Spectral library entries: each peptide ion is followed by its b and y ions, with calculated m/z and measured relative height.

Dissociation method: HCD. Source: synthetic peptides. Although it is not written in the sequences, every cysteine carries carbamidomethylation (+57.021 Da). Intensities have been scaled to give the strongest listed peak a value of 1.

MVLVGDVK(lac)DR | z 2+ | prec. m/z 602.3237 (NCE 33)
175.119/0.145 [y1]
231.116/0.608 [b2]
290.146/0.026 [y2]
344.200/0.256 [b3]
430.727/0.013 [y7^2]
443.269/0.010 [b4]
487.269/0.004 [y8^2]
490.262/0.057 [y3]
589.330/0.282 [y4]
615.317/0.003 [b6]
704.357/0.094 [y5]
714.385/0.004 [b7]
761.379/1.000 [y6]
860.447/0.614 [y7]
973.531/0.620 [y8]
1072.600/0.051 [y9]

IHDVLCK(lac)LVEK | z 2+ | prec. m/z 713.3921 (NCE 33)
147.113/0.194 [y1]
251.150/1.000 [b2]
276.155/0.237 [y2]
366.177/0.549 [b3]
375.224/0.198 [y3]
465.246/0.236 [b4]
488.308/0.177 [y4]
578.330/0.130 [b5]
688.424/0.130 [y5]

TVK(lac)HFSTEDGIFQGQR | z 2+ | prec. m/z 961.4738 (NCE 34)
175.119/0.378 [y1]
201.123/0.097 [b2]
303.178/0.053 [y2]
360.199/0.121 [y3]
401.239/0.366 [b3]
488.258/0.087 [y4]
538.298/0.206 [b4]
635.326/0.154 [y5]
685.367/0.151 [b5]
761.358/0.290 [y13^2]
772.399/0.057 [b6]
805.432/0.764 [y7]
861.416/0.070 [y14^2]
920.458/0.196 [y8]
1049.501/0.170 [y9]
1117.516/0.090 [b9]
1150.549/0.194 [y10]
1174.537/0.111 [b10]
1237.581/1.000 [y11]
1384.649/0.938 [y12]
1521.708/0.336 [y13]

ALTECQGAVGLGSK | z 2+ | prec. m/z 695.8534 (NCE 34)
147.113/0.240 [y1]
185.128/0.497 [b2]
234.145/0.173 [y2]
286.176/0.233 [b3]
291.166/0.530 [y3]
404.250/0.182 [y4]
461.272/0.859 [y5]
488.748/0.112 [y10^2]
560.340/0.464 [y6]
631.377/0.199 [y7]
688.399/1.000 [y8]
816.457/0.269 [y9]
976.488/0.819 [y10]
1105.531/0.335 [y11]
1206.578/0.478 [y12]

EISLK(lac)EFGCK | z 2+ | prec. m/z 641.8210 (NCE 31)
147.113/1.000 [y1]
243.134/0.479 [b2]
307.143/0.055 [y2]
330.166/0.425 [b3]
364.165/0.265 [y3]
443.250/0.361 [b4]
1153.592/0.063 [y9]

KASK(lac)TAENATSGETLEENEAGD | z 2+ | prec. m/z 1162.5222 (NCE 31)
134.045/0.089 [y1]
191.066/0.174 [y2]
200.139/0.063 [b2]
262.103/0.149 [y3]
287.171/0.013 [b3]
391.146/0.162 [y4]
487.287/0.157 [b4]
505.189/0.340 [y5]
588.335/0.066 [b5]
609.802/0.061 [b12^2]
634.231/0.224 [y6]
659.372/0.192 [b6]
724.847/0.242 [b14^2]
763.274/0.256 [y7]
788.415/0.345 [b7]
845.910/0.107 [b16^2]
876.358/0.079 [y8]
902.458/0.336 [b8]
910.431/0.068 [b17^2]
967.453/0.347 [b18^2]
973.495/0.568 [b9]
977.406/0.051 [y9]
1031.974/0.923 [b19^2]
1074.543/0.315 [b10]
1106.448/0.016 [y10]
1161.575/1.000 [b11]
1218.596/0.031 [b12]
1347.639/0.314 [b13]
1448.686/0.135 [b14]
1561.770/0.708 [b15]
1690.813/0.453 [b16]
1819.856/0.127 [b17]

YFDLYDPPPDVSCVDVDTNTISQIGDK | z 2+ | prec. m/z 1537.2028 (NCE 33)
319.161/0.395 [y3]
426.166/0.795 [b3]
432.245/0.384 [y4]
647.336/0.563 [y6]
1076.558/0.375 [y10]
1080.510/0.424 [y20^2]
1129.036/1.000 [y21^2]

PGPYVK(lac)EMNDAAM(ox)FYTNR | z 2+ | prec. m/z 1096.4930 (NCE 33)
155.081/0.399 [b2]
175.119/0.290 [y1]
252.134/0.196 [b3]
289.162/0.148 [y2]
390.210/0.239 [y3]
415.198/1.000 [b4]
514.266/0.538 [b5]
553.273/0.260 [y4]
700.341/0.265 [y5]
714.382/0.339 [b6]
843.425/0.129 [b7]
847.377/0.087 [y6]
918.414/0.096 [y7]
974.465/0.090 [b8]
989.451/0.186 [y8]
1088.508/0.110 [b9]
1104.478/0.134 [y9]
1203.535/0.093 [b10]
1218.521/0.151 [y10]
1349.561/0.250 [y11]
1478.604/0.241 [y12]
1678.720/0.238 [y13]
1777.788/0.066 [y14]